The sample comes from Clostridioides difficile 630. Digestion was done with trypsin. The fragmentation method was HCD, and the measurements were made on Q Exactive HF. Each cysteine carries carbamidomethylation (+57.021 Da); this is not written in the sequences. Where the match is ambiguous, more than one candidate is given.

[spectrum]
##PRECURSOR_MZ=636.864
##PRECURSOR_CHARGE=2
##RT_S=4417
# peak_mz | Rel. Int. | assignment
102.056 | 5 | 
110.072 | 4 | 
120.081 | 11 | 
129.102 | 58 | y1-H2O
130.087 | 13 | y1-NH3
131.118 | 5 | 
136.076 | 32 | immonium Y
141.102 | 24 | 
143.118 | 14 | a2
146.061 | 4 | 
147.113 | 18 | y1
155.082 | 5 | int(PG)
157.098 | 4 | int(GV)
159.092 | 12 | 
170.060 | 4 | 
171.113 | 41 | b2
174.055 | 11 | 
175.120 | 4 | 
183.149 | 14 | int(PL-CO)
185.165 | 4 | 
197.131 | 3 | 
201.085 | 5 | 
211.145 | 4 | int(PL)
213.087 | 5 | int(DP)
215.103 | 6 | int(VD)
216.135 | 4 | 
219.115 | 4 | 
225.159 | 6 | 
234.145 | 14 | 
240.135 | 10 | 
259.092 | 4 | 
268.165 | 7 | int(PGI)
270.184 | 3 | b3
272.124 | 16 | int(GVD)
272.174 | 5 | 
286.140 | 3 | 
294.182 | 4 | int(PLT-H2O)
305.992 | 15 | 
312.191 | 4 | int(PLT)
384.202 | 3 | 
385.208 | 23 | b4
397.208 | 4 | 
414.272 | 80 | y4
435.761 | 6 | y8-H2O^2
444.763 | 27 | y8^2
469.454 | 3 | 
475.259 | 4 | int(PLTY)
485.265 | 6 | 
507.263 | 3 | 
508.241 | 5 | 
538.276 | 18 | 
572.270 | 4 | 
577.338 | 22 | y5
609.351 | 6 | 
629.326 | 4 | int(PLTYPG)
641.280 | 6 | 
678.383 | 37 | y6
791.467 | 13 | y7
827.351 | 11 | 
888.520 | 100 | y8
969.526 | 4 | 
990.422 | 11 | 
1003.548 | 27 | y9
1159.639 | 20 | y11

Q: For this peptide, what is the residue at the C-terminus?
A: Residue: lysine (K).

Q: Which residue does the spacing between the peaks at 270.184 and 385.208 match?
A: Difference 115.024, in line with aspartate (D) (residue mass 115.027).

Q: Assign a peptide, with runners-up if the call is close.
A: IGVDPLTYPGIK
P(correct): 99%
Other candidates: nothing close

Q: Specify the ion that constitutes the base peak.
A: The ion at m/z 888.520 is y8, corresponding to the last 8 residues (PLTYPGIK), charge 1+.